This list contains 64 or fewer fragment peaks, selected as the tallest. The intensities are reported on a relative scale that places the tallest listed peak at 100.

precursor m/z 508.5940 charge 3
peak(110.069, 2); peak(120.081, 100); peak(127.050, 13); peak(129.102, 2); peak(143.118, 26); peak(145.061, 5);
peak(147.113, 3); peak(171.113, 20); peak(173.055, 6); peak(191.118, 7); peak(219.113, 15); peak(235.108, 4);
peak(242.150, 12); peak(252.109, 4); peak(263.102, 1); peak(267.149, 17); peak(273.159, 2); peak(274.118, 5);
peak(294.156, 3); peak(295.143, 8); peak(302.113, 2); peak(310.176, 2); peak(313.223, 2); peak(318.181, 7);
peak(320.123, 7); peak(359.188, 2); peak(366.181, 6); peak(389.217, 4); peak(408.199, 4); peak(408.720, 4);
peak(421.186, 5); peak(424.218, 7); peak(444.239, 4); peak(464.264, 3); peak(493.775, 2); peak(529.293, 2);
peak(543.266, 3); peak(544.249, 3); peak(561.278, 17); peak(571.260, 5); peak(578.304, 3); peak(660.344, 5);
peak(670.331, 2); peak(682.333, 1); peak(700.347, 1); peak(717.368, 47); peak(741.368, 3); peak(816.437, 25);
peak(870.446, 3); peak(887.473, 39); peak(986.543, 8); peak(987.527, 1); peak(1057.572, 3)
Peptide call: GDFFAVAVGVHNYK
Reliability: 0.99
Precursor mass error: +2.2 ppm
Intensity explained: 90%
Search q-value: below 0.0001
Protein: Fruit body lectin homologue (tap1, Q50IV4)
Position in protein: 61-74
Taxon: Sordaria macrospora
Precursor neutral mass: 1522.760 Da
Residues the ladder does not order: G1-D2
Explained peaks: immonium F = 120.081; y1-H2O+ = 129.102; internal-AV-CO = 143.118; a2+ = 145.061; y1+ = 147.113; internal-AV = 171.113; b2+ = 173.055; internal-FA-CO = 191.118; internal-FA = 219.113; internal-DF-CO = 235.108; internal-AVA = 242.150; internal-HN = 252.109; internal-DF = 263.102; internal-FF-CO = 267.149; internal-GVH = 294.156; internal-FF = 295.143; b3-H2O+ = 302.113; y2+ = 310.176; internal-FAV = 318.181; b3+ = 320.123; y6++ = 359.188; internal-FFA = 366.181; internal-FAVA = 389.217; internal-GVHN = 408.199; y7++ = 408.720; y3+ = 424.218; y8++ = 444.239; y9++ = 493.775; y10++ = 529.293; y4-H2O+ = 543.266; y4-NH3+ = 544.249; y4+ = 561.278; y5+ = 660.344; y6-NH3+ = 700.347; y6+ = 717.368; y7+ = 816.437; y8-NH3+ = 870.446; y8+ = 887.473; y9+ = 986.543; y10+ = 1057.572

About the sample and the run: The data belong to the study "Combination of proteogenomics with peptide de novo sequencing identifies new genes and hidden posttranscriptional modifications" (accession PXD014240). The sample under study is from Sordaria macrospora. Conditions of this sample: strain: R19027 (wild type); genotype: wild type; genome: PRJNA391581; material: mycelium; time: 7 days; medium: BMM liquid medium; method: trypsin digestion, pH 8. The proteins had been digested by trypsin.